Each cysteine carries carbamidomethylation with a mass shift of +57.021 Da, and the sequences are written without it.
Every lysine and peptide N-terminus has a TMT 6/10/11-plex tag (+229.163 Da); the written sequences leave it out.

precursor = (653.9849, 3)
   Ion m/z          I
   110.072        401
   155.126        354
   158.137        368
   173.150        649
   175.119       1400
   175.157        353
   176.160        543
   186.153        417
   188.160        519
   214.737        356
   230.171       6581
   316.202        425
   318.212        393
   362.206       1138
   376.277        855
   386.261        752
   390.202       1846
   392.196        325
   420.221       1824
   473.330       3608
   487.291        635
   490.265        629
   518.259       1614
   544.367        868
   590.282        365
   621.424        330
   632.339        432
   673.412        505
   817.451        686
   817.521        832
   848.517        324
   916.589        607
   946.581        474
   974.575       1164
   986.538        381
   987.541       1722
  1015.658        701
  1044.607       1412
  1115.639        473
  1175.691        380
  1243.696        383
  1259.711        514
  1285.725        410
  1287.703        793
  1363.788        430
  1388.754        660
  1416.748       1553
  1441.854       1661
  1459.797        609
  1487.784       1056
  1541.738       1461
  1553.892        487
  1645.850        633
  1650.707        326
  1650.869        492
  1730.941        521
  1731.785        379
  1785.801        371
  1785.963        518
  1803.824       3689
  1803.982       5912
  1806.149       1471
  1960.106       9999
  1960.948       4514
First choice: CAECGKGFGDSSAR [fairly high, 90%]
Chemical formula: C74[13C]8H132N22[15N]2O27S2; Calculated monoisotopic mass: 1958.9344 Da; Error: -0.8 ppm; Matched intensity: 17%; Bonds covered: 4 of 13; Protein: Zinc finger protein 48 (ZNF48, Q96MX3); Residues: 573-586; Protein's organism: Homo sapiens; Order taken from the database: A2-E3, C4-D10, S11-A13
Labelled peaks: {"y1": 175.119, "y4": 420.221, "b1": 390.202, "b3": 590.282, "a1": 362.206, "cleaved tag": 230.171}

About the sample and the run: Species of origin: Homo sapiens. Experimental condition: strain: iPSC line with NKX2-1 GFP and SFTPC tdTomato reporters; material: iPSC-derived alveolar epithelial type 2 cells; genotype: doxycycline-inducible KRAS G12D in AAVS1; extract: whole proteome; tmt mix: doxycycline vs vehicle. Proteolytic enzyme: trypsin. The peptides were measured on Q Exactive HF-X. Fragment m/z values are singly charged equivalents where a charge could be assigned, and as recorded otherwise.